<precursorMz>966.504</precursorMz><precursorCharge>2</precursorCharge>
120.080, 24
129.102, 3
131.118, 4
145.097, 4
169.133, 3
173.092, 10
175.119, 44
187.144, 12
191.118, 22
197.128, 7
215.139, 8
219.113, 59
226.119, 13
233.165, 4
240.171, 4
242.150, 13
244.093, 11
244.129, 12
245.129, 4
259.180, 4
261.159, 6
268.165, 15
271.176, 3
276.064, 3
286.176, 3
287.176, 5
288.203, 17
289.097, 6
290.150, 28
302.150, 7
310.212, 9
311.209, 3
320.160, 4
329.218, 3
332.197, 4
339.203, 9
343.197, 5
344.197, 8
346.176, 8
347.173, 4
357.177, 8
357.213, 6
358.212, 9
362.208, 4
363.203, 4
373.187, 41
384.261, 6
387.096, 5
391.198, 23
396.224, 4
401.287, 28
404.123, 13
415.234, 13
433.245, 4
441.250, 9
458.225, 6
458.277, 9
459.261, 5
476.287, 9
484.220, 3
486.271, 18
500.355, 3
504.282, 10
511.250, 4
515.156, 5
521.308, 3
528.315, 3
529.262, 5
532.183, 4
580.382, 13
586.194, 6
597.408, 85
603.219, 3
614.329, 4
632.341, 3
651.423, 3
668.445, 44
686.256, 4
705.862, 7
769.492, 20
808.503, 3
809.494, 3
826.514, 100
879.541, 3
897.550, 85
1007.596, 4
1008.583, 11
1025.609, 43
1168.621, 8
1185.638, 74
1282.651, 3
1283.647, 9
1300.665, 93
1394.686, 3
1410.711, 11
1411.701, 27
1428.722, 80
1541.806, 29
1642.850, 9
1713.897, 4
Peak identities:
- 175.119: y1
- 288.203: y2
- 401.287: y3
- 500.355: y4
- 597.408: y5
- 668.445: y6
- 769.492: y7
- 826.514: y8
- 897.550: y9
- 1025.609: y10
- 1185.638: y11
- 1300.665: y12
- 1428.722: y13
- 1541.806: y14
- 1642.850: y15
- 1713.897: y16
- 219.113: b2
- 290.150: b3
- 391.198: b4
- 504.282: b5
- 632.341: b6
- 271.176: y2-NH3
- 384.261: y3-NH3
- 580.382: y5-NH3
- 651.423: y6-NH3
- 808.503: y8-H2O
- 809.494: y8-NH3
- 879.541: y9-H2O
- 1007.596: y10-H2O
- 1008.583: y10-NH3
- 1168.621: y11-NH3
- 1282.651: y12-H2O
- 1283.647: y12-NH3
- 1410.711: y13-H2O
- 1411.701: y13-NH3
- 705.862: y13-H2O^2
- 373.187: b4-H2O
- 486.271: b5-H2O
- 614.329: b6-H2O
- 191.118: a2
- 363.203: a4
- 476.287: a5
- 145.097: internal AT-CO
- 169.133: internal PV-CO
- 173.092: internal AT
- 187.144: internal TL-CO
- 197.128: internal PV
- 215.139: internal TL
- 226.119: internal AAT-H2O
- 242.150: internal LQ
- 244.093: internal QD
- 244.129: internal AAT
- 268.165: internal APV
- 276.064: internal DC[Carbamidomethyl]
- 286.176: internal ATL
- 289.097: internal C[Carbamidomethyl]Q
- 310.212: internal PVL
- 343.197: internal TLQ
- 357.177: internal LQD
- 357.213: internal AATL
- 404.123: internal QDC[Carbamidomethyl]
- 458.225: internal TLQD
- 532.183: internal QDC[Carbamidomethyl]Q
- 120.080: Imm-F
Matches:
* FAATLQDC[Carbamidomethyl]QAGTAPVLIR, probability 0.99
Chemical formula: C84H138N24O26S
Share of listed intensity explained: 88%
Bonds covered: 16 of 17
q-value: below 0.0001
Order taken from the database: F1-A2

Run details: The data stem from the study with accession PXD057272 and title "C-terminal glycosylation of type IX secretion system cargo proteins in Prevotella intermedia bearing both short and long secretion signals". Sample source (organism): Prevotella intermedia ATCC 25611 = DSM 20706. The protease used was trypsin. The instrument used was Orbitrap Fusion Lumos.